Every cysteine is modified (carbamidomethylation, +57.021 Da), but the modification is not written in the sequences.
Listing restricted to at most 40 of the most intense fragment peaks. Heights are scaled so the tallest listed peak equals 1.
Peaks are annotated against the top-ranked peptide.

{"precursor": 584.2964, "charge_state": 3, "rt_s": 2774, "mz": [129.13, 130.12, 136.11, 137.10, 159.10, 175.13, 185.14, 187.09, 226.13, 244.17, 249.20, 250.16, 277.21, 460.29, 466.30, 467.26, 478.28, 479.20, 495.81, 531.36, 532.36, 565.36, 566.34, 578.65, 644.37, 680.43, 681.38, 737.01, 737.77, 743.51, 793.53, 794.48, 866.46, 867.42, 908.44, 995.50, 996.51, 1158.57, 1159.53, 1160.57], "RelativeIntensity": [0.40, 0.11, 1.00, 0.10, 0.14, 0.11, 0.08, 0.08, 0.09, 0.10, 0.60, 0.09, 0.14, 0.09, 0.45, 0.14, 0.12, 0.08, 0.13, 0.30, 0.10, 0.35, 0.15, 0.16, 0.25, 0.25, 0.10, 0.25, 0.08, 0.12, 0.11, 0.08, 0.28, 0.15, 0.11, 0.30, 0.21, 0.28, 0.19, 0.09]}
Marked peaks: 136.11 [immonium Y] | 175.13 [y1] | 495.81 [b8-H2O(2+)] | 531.36 [y5] | 532.36 [y5 13C] | 644.37 [y6] | 680.43 [a6] | 743.51 [y7]
Top hit: QSTYDLYHVIPSATR
Certainty: high
Not ruled out: none
Modified residues: none | Elemental formula: C78H119N21O25 | Precursor error: -0.7 ppm | Matched intensity: 28% | Bond coverage: 4 of 14 | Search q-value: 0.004 | Source protein: Uncharacterized protein (A0A913YS67) | Species: Exaiptasia diaphana | Observed mass: 1749.867 Da | Residues the ladder does not order: Q1-H8, P11-T14

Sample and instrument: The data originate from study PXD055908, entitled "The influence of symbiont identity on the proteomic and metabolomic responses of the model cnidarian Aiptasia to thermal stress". Species sampled: Exaiptasia diaphana. Sample details: material: host tissue fraction (symbionts removed). Peptides were produced with trypsin as the protease. Fragmentation: HCD; instrument: Orbitrap Fusion Lumos. Expect fragment mass errors of up to 0.5 m/z.